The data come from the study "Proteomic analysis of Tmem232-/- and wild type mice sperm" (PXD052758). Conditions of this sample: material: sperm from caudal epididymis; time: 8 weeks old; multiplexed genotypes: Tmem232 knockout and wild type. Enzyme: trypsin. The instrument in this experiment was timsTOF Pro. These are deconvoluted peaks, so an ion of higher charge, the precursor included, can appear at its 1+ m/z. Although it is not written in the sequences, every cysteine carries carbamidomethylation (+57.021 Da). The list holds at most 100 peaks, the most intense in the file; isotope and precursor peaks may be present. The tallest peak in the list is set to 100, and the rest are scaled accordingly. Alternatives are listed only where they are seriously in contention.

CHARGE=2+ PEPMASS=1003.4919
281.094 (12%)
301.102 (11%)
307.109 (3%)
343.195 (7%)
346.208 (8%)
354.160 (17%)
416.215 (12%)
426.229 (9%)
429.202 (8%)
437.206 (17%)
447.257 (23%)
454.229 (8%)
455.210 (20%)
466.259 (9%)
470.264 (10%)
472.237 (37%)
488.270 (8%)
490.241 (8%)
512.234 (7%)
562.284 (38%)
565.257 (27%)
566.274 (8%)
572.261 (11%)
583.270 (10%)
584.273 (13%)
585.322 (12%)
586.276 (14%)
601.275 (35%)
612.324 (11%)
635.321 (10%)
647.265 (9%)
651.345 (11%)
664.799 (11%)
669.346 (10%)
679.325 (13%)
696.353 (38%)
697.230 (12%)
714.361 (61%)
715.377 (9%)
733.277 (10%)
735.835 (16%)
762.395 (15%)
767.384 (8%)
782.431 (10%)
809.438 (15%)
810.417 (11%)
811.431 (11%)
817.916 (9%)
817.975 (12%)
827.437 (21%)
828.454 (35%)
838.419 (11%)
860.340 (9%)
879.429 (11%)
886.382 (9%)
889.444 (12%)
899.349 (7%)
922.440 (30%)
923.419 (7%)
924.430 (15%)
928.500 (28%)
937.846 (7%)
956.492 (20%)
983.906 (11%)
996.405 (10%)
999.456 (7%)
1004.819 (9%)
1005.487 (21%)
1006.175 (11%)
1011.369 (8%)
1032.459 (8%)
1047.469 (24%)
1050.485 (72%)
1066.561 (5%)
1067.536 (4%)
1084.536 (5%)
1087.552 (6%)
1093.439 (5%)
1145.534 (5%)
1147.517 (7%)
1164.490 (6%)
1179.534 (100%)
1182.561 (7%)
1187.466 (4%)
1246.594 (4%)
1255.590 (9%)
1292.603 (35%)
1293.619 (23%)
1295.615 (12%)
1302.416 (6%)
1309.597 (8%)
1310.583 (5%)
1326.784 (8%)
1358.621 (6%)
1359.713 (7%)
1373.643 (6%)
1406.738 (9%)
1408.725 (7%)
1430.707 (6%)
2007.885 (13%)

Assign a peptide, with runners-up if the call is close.
ELETQLLEQCTVDTGAAK - high, 99%

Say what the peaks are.
1179.534: y11, 1050.485: y10, 714.361: b6, 696.353: b6-H2O, 562.284: y6, 472.237: int LETQ, 601.275: b5, 1292.603: y12, 922.440: y9, 928.500: a8, 447.257: y5, 827.437: b7, 455.210: b4-H2O, 956.492: b8, 354.160: b3-H2O, 809.438: b7-H2O, 762.395: y8, 810.417: b7-NH3, 583.270: b5-H2O, 817.916: y15++, 767.384: y14++, 1032.459: y10-H2O, 346.208: y4, 343.195: int TQL, 1084.536: b9, 1066.561: b9-H2O, 1067.536: b9-NH3

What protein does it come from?
Actin-related protein 10 (Actr10, Q9QZB7), residues 174 to 191.